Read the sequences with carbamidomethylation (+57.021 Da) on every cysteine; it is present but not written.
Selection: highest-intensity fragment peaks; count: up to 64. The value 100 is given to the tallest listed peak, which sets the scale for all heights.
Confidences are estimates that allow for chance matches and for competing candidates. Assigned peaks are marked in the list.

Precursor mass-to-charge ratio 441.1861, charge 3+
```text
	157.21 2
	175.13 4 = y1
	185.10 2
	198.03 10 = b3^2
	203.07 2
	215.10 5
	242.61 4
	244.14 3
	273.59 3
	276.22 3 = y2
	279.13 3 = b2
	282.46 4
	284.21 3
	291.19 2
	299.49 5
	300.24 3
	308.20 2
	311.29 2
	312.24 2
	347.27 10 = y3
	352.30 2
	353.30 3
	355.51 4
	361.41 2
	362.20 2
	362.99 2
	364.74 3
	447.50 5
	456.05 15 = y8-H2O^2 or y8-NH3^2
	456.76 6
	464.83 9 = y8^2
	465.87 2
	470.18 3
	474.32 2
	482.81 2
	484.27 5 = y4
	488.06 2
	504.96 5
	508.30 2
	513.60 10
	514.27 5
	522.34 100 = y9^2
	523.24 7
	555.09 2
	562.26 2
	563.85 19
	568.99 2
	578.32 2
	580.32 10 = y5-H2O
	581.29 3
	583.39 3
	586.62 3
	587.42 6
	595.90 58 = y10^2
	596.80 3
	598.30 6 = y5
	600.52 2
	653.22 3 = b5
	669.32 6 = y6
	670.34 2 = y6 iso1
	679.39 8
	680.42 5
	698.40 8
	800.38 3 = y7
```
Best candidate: MM(ox)DQMANHATR
Probability correct: 0.65
Lower-ranked matches: M(ox)MDQMANHATR (0.35)
The site of the modification is ambiguous.

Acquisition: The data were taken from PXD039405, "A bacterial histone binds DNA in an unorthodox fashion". Recorded for this sample: organism: Bdellovibrio bacteriovorus; material: cells; extract: sucrose gradient top fraction (soluble cytosolic proteins); method: LTQ Orbitrap Velos, CID, 120 min stepped gradient. Proteins were cut into peptides with trypsin. Fragmentation mode: CID. MS2 resolution: low (0.5 m/z tolerance).